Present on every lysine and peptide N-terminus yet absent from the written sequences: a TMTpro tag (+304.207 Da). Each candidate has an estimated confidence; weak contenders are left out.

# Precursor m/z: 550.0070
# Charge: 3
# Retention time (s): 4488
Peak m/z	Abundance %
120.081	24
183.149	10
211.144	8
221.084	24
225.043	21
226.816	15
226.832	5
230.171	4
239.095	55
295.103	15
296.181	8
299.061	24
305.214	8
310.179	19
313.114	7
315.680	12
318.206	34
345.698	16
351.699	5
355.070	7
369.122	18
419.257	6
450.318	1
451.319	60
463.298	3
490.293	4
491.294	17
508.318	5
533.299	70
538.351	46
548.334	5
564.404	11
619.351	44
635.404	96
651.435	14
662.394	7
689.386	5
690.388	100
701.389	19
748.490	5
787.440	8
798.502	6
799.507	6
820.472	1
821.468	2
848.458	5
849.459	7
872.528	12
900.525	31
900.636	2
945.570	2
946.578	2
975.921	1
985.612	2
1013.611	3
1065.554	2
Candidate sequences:
* WQAPIIPSK [high, 99%]
Elemental formula: C66[13C]14H128N14[15N]4O18
Calculated mass: 1647.0005 Da
Mass error: -0.8 ppm
Share of listed intensity explained: 52%
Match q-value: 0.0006
Source protein: Cupin type-2 domain-containing protein (Bd0870, Q6MPI3)
Residues: 6-14
Order not shown by the fragments: none
Peak identities:
y1	451.319
y2	538.351
y3	635.404
y3++	318.206
y4	748.490
b1	491.294
b2	619.351
b3	690.388
b4	787.440
b5	900.525
b6	1013.611
a1	463.298
a3	662.394
a5	872.528
a6	985.612
internal PI-CO	183.149
internal PI	211.144
whole tag	305.214
Likely also present: NNPAFFSIK [z=3] - b2 533.299, y2 564.404, y3 651.435, b4 701.389, y4 798.502, b5 848.458, y5 945.570

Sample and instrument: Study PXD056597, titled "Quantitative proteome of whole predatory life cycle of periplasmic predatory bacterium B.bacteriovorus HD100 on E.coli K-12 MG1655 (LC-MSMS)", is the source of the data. Sample species: Bdellovibrio bacteriovorus HD100. Recorded for this sample: strain: HD100 and K-12 MG1655; material: cell pellet; genotype: wild type; medium: Ca/HEPES buffer. For digestion, trypsin was used. Note that the instrument was Orbitrap Fusion Lumos.